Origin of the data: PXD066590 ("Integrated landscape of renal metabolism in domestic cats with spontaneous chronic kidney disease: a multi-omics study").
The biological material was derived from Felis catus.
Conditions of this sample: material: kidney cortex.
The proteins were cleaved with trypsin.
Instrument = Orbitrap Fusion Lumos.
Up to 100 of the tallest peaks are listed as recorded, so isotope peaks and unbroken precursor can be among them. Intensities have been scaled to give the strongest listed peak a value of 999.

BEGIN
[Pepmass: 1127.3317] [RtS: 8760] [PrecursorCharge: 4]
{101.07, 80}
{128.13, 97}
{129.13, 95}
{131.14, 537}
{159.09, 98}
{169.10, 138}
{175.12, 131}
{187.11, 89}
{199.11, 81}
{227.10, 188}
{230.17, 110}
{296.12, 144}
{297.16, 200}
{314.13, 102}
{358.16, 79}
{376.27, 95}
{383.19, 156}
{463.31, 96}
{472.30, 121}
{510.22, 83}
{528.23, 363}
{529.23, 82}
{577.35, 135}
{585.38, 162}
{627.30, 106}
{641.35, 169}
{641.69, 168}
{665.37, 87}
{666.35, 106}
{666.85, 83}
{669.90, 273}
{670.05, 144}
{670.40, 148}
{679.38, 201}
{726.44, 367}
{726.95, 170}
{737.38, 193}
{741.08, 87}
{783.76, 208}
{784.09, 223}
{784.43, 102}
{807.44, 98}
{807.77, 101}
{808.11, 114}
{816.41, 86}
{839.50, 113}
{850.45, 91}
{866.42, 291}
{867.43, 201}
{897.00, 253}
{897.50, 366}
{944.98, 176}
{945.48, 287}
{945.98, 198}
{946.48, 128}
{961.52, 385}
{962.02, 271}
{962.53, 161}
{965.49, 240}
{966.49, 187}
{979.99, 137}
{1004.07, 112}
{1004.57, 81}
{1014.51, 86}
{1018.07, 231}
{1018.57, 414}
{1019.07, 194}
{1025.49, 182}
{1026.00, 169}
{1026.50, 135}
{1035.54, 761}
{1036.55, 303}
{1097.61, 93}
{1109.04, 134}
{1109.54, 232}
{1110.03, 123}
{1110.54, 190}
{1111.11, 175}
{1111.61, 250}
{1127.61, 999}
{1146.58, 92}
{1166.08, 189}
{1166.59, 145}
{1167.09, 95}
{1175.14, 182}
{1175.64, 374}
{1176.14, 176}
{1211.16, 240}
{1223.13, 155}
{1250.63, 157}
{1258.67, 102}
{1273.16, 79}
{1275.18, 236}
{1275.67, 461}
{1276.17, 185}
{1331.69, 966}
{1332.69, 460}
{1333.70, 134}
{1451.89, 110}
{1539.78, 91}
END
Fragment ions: 1331.69 -> y(12)+ | 1035.54 -> y(9)+ | 131.14 -> tag reporter | 1275.67 -> b(18)++ 13C | 1332.69 -> y(12)+ 13C | 1018.57 -> b(14)++ 13C | 961.52 -> b(13)++ | 1175.64 -> b(16)++ 13C | 726.44 -> b(9)++ | 897.50 -> b(12)++ 13C | 528.23 -> PESVD internal | 1036.55 -> y(9)+ 13C | 669.90 -> b(8)++ | 962.02 -> b(13)++ 13C | 897.00 -> b(12)++ | 1111.61 -> b(15)++ 13C | 1275.18 -> b(18)++ | 1018.07 -> b(14)++ | 784.09 -> b(16)+++ 13C | 783.76 -> b(16)+++ | 297.16 -> PAQ internal | 1019.07 -> b(14)++ 13C2 | 227.10 -> PE internal | 1276.17 -> b(18)++ 13C2 | 1175.14 -> b(16)++ | 1176.14 -> b(16)++ 13C2 | 1111.11 -> b(15)++ | 726.95 -> b(9)++ 13C | 641.35 -> b(13)+++ | 641.69 -> b(13)+++ 13C | 585.38 -> b(3)+ | 962.53 -> b(13)++ 13C2 | 383.19 -> DVPA internal | 670.40 -> b(8)++ 13C | 296.12 -> PES-H2O internal | 169.10 -> PA internal | 1333.70 -> y(12)+ 13C2 | 175.12 -> y(1)+ | 472.30 -> b(2)+ | 808.11 -> b(17)+++ 13C2 | 839.50 -> b(11)++ | 230.17 -> whole tag | 1451.89 -> b(9)+ | 627.30 -> PESVDV internal | 666.35 -> y(12)++ | 314.13 -> PES internal | 784.43 -> b(16)+++ 13C2 | 807.77 -> b(17)+++ 13C | 159.09 -> imm(W) | 807.44 -> b(17)+++ | 128.13 -> tag reporter | 129.13 -> tag reporter | 1146.58 -> y(10)-NH3+ | 850.45 -> b(18)+++ | 187.11 -> SV internal | 665.37 -> y(5)+ | 741.08 -> b(15)+++ | 666.85 -> y(12)++ 13C | 529.23 -> PESVD internal 13C | 199.11 -> PT internal | 101.07 -> imm(Q) | 358.16 -> DEI internal
Ranked matches:
1. [TMT6plex]-EILHAMGK[TMT6plex]IPEDEIWQAEPESVDVPAQPTTATFLER 0.90
Intensity explained: 66%
Cleavages seen: 16 of 35
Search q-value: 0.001
From protein: Amine oxidase (MAOB, A0ABI7VS46)
Protein positions: 451-486
Protein's organism: Felis catus
Stretches of unproven order: E1-I2, H4-K8, P10-E11, P19-V24, P25-Q27, P28-A31, T32-E35